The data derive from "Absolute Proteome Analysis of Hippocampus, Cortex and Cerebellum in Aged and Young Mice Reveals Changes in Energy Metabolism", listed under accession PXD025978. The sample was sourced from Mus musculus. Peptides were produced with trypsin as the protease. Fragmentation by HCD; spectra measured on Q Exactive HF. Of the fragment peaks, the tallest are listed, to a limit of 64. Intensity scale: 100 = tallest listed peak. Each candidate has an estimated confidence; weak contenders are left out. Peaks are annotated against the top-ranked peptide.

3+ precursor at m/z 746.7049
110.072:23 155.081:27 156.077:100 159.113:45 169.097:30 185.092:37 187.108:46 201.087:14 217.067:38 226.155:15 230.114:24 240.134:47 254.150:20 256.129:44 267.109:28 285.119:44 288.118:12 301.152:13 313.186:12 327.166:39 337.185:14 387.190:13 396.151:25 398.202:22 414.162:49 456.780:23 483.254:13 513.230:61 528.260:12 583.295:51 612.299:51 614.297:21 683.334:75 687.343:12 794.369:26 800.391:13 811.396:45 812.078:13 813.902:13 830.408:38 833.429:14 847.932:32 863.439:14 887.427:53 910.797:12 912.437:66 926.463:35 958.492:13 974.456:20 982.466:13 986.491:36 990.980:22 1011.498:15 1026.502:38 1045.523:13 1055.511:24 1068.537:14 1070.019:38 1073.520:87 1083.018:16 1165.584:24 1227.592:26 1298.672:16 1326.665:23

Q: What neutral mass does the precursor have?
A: 2237.093 Da. Working: subtract the proton mass 1.00728 from the m/z, then multiply by 3.

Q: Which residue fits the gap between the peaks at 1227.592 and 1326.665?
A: Peak-to-peak difference 99.073; matches valine (V), residue mass 99.068.

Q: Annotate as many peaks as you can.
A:
156.077: y_1
285.119: y_2
414.162: y_3
513.230: y_4
612.299: y_5
683.334: y_6
811.396: y_7
912.437: y_8
1011.498: y_9
1068.537: y_10
1165.584: y_11
583.295: y_11++
833.429: y_16++
926.463: y_18++
990.980: y_19++
1026.502: y_20++
1070.019: y_21++
187.108: b_2
387.190: b_4
800.391: b_8
887.427: b_9
986.491: b_10
1073.520: b_11
1227.592: b_13
614.297: b_13++
1326.665: b_14
813.902: b_17++
863.439: b_18++
267.109: y_2-H2O
396.151: y_3-H2O
794.369: y_7-NH3
982.466: y_19-NH3++
169.097: b_2-H2O
240.134: b_3-H2O
1055.511: b_11-H2O
528.260: b_11-H2O++
159.113: a_2
958.492: a_10
1045.523: a_11
1298.672: a_14
155.081: int. PG
185.092: int. SP
201.087: int. AE
230.114: int. TQ
254.150: int. PGV
288.118: int. SAE
301.152: int. TQA
483.254: int. PGVTQ
110.072: H immonium

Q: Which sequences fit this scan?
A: VSAEGEARSVSPGVTQAVVEEH, very strong, 99%

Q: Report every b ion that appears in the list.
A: b2, b4, b8, b9, b10, b11, b13, b14, b17 and b18.

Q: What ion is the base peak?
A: mz=156.077; ion=y_1; description=the last residue (H), charge 1+

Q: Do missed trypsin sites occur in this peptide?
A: 1, C-terminal to R8.

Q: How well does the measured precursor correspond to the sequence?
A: +0.2 ppm, based on a calculated m/z of 746.7047.